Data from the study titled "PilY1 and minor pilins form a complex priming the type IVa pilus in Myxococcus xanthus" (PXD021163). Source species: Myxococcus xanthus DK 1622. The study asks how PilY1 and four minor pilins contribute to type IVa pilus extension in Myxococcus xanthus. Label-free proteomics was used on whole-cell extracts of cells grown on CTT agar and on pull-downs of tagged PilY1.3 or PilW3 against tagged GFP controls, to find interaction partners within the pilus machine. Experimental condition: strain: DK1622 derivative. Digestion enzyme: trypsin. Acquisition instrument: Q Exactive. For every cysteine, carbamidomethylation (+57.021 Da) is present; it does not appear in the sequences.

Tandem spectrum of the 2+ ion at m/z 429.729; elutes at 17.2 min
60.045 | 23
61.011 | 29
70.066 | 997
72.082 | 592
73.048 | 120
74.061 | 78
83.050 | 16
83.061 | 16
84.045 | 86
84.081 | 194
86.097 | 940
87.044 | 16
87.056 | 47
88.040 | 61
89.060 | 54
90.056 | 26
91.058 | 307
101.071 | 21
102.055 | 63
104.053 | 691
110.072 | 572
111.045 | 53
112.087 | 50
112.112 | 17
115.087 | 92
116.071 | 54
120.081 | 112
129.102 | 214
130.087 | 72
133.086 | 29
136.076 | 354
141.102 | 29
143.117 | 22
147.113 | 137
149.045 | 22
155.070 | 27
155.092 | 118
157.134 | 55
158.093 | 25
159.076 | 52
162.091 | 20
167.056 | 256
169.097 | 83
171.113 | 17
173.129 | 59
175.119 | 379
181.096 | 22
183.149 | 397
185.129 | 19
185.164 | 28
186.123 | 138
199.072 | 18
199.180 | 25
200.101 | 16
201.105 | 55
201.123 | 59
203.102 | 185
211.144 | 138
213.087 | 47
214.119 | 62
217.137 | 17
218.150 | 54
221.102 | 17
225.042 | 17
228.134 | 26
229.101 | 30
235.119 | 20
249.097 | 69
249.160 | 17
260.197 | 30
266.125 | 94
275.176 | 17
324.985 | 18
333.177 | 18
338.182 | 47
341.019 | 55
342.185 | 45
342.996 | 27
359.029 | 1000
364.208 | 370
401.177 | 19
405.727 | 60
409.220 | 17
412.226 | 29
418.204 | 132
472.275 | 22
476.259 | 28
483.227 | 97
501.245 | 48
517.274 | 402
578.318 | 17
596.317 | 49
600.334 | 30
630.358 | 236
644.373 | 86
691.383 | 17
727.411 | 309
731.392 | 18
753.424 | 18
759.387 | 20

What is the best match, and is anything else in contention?
1) MPIVQDR: 98%

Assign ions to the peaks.
175.119 → y1
418.204 → y3
517.274 → y4
630.358 → y5
727.411 → y6
364.208 → y6++
229.101 → b2
342.185 → b3
158.093 → y1-NH3
401.177 → y3-NH3
201.105 → a2
183.149 → internal PI-CO
211.144 → internal PI
228.134 → internal VQ
70.066 → immonium P
72.082 → immonium V
84.045 → immonium Q-NH3
86.097 → immonium L/I
88.040 → immonium D
101.071 → immonium Q
104.053 → immonium M
112.087 → immonium R-NH3